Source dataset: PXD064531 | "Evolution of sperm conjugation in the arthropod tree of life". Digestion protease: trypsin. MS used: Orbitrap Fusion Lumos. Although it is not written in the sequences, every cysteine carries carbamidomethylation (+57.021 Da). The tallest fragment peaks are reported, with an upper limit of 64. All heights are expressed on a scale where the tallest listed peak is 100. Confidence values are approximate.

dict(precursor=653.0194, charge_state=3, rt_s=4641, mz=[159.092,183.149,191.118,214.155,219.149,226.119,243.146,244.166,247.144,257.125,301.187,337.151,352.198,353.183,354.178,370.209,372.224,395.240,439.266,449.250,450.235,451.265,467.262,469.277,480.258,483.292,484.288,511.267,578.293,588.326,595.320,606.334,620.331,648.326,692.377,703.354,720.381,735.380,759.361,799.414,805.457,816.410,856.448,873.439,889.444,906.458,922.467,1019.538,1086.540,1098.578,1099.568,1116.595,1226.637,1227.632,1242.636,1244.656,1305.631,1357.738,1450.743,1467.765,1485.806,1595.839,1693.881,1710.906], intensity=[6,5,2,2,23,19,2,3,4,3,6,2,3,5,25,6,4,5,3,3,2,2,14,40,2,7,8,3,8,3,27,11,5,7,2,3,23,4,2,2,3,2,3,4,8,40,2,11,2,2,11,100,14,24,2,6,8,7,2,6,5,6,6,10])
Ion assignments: y10 (1116.595) | y5 (469.277) | y8 (906.458) | PQQLQ internal (595.320) | PQQ internal (354.178) | y11-17 (1227.632) | y7 (720.381) | a2 (219.149) | PQ internal (226.119) | PQQL internal (467.262) | y6 (606.334) | y10-17 (1099.568) | y9 (1019.538) | y15 (1710.906) | PLWNH internal (648.326) | y12 (1357.738) | imm(W) (159.092) | y11 (1244.656) | y15-17 (1693.881) | QQL internal (370.209) | y3 (301.187) | y13 (1485.806) | y4 (372.224) | b2 (247.144) | y7-17 (703.354) | PLWN internal (511.267) | y2 (244.166) | QQ internal (257.125) | PQQLQP internal (692.377)
Match: FVPQQLQPLWNHPAGPK
Reliability: secure
Runners-up: n/a
Modifications: none
Calculated mass: 1956.0370 Da
Precursor error: -0.3 ppm
Explained intensity: 76%
Backbone bonds with an ion: 13 of 16
From protein: Mitochondrial pyruvate carrier (g.24848, A0A1B6EIL0)
Protein positions: 15-31
Order not fixed by the main ion series: F1-V2, P3-Q4, P16-K17